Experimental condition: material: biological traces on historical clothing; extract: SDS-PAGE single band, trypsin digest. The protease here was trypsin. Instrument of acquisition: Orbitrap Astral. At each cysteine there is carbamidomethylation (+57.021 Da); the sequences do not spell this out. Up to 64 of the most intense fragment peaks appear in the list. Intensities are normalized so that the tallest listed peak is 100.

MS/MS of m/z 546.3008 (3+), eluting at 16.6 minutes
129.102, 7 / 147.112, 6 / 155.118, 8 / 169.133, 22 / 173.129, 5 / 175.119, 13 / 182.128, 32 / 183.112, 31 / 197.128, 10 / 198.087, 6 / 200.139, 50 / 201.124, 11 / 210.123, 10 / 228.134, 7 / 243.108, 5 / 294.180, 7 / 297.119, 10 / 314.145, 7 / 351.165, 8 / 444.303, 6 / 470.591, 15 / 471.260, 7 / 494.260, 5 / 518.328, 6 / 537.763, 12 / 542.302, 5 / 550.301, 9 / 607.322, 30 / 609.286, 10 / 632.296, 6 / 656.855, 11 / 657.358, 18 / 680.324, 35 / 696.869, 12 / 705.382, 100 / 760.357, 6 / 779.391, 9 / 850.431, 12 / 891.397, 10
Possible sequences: {"QVPVNAQNQVDLRR": "probable"}
Mods: none | Elemental formula: C68H117N25O22 | Calculated mass: 1635.8805 Da | Error: +0.0 ppm | Explained intensity: 57% | Cleavages seen: 6 of 13
Peak annotations: 175.119 = y1; 444.303 = y3; 550.301 = y9 2+; 607.322 = y10 2+; 656.855 = y11 2+; 705.382 = y12 2+; 470.591 = y12 3+; 228.134 = b2; 542.302 = y4-NH3; 696.869 = y12-NH3 2+; 210.123 = b2-H2O; 200.139 = a2; 169.133 = internal VP-CO; 197.128 = internal VP; 243.108 = internal QN; 314.145 = internal NAQ; 657.358 = y11 2+ isotope